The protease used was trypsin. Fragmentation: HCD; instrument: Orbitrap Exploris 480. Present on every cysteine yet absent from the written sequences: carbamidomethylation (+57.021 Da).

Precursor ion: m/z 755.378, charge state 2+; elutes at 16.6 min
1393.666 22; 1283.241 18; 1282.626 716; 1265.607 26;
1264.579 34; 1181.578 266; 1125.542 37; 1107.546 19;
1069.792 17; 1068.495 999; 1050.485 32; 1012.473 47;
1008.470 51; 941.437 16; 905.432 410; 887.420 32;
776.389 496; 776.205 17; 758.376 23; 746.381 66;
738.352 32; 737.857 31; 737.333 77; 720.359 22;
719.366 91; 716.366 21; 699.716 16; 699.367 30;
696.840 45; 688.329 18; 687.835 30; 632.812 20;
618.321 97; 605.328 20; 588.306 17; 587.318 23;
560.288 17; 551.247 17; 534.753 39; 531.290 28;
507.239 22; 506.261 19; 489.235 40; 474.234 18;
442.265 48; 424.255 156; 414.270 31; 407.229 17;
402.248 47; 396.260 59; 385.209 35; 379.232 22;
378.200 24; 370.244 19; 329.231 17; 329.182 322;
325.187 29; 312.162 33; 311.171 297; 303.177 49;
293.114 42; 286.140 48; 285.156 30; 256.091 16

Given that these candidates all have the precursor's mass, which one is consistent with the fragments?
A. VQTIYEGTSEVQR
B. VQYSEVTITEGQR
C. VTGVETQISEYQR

A, VQTIYEGTSEVQR.

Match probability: 99%
Fragment matches: 293.114 is internal-YE, 303.177 is y2, 311.171 is b3-H2O, 329.182 is b3, 378.200 is internal-TIY, 402.248 is y3, 414.270 is a4, 424.255 is b4-H2O, 442.265 is b4, 506.261 is internal-QTIY, 531.290 is y4, 534.753 is y9++, 587.318 is b5-H2O, 588.306 is b5-NH3, 605.328 is b5, 618.321 is y5, 632.812 is y11-H2O++, 696.840 is y12-H2O++, 716.366 is b6-H2O, 719.366 is y6, 746.381 is prec-H2O++, 758.376 is y7-H2O, 776.389 is y7, 887.420 is y8-H2O, 905.432 is y8, 1050.485 is y9-H2O, 1068.495 is y9, 1181.578 is y10, 1265.607 is y11-NH3, 1282.626 is y11, 1393.666 is y12-NH3